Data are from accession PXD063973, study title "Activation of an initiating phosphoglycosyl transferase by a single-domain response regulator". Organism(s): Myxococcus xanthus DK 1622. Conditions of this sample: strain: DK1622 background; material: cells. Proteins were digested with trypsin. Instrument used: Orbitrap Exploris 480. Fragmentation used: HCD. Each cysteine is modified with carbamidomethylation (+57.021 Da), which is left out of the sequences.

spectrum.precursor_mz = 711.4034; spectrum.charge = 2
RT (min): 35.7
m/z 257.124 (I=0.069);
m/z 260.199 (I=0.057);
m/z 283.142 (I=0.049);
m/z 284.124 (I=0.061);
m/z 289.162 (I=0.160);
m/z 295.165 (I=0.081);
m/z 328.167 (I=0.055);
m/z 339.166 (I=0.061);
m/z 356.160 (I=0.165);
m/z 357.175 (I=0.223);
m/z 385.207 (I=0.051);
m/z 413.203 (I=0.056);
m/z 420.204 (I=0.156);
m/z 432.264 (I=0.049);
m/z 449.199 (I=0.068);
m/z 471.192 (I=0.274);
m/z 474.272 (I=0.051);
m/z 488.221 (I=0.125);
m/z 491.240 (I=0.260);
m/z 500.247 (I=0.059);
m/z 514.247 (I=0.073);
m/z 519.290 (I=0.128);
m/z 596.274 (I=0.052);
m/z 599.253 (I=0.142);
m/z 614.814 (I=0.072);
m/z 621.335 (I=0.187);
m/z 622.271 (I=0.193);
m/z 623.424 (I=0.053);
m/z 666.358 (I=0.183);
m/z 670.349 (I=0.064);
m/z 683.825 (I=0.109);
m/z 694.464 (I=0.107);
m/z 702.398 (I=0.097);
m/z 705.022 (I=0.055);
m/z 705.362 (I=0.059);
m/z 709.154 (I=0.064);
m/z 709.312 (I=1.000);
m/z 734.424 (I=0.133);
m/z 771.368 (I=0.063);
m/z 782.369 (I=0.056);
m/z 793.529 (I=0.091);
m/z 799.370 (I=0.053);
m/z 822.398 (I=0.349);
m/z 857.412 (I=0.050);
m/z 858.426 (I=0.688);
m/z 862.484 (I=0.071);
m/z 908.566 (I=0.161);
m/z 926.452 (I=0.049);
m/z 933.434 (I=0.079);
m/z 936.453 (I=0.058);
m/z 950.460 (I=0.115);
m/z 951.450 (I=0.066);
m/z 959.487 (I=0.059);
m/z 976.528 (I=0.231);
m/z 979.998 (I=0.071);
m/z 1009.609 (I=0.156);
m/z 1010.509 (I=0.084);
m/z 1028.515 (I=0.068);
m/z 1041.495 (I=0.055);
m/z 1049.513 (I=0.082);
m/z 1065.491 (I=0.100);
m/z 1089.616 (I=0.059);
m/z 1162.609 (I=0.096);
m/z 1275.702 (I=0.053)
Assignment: (pyro)-QTSLTDVAHLIIK
Chance of being right: 99%
Next best: none found
Modified residues: cyclisation to pyroglutamate on the N-terminus | Elemental formula: C64H108N16O20 | Precursor error: -0.2 ppm | Protein match: DnaK family protein (MXAN_5159, Q1D211) | Position in protein: 112-124 | Protein's organism: Myxococcus xanthus
Annotation: y2 at 260.199, y5 at 623.424, y6 at 694.464, y7 at 793.529, y8 at 908.566, y9 at 1009.609, b4 at 413.203, b5 at 514.247, b8 at 799.370, b9 at 936.453, b10 at 1049.513, b11 at 1162.609, b12 at 1275.702, b8-NH3 at 782.369, a4 at 385.207, parent-H2O 2+ at 702.398
Probable second peptide in the scan: ATQQAGLDANALNQLFLDAR, 3+, precursor 710.70. Ions: b5 at 500.247, y5 at 621.335, b7 at 670.349, y6 at 734.424, y7 at 862.484, y8 at 976.528, b11 at 1041.495